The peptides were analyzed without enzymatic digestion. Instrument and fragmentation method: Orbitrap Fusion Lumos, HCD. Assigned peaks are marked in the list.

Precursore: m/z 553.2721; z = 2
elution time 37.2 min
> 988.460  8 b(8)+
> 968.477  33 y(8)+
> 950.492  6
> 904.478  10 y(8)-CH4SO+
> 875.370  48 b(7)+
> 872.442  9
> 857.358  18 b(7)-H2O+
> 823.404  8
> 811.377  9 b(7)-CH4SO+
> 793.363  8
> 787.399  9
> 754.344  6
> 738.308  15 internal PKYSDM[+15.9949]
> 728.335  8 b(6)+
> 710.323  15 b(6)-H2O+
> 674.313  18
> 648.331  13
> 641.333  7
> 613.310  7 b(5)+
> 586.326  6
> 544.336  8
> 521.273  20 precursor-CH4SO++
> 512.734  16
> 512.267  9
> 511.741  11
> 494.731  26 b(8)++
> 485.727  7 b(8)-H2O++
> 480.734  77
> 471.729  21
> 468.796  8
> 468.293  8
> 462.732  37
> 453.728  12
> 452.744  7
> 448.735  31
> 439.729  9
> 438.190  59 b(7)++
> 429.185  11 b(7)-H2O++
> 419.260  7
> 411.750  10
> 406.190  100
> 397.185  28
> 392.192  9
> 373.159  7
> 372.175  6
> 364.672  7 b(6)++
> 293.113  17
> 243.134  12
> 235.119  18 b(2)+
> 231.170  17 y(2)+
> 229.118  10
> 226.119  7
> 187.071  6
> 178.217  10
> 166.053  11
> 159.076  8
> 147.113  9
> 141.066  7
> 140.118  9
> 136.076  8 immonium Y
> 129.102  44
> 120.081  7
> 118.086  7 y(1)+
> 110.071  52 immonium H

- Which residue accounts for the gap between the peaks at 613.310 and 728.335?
  Measured gap 115.025 versus residue mass 115.027: a match to aspartate (D).

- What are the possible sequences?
  HPKYSDM[+15.9949]IV (very strong)

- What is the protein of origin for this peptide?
  Histone H1.0 (H1-0, P07305), residues 25 to 33.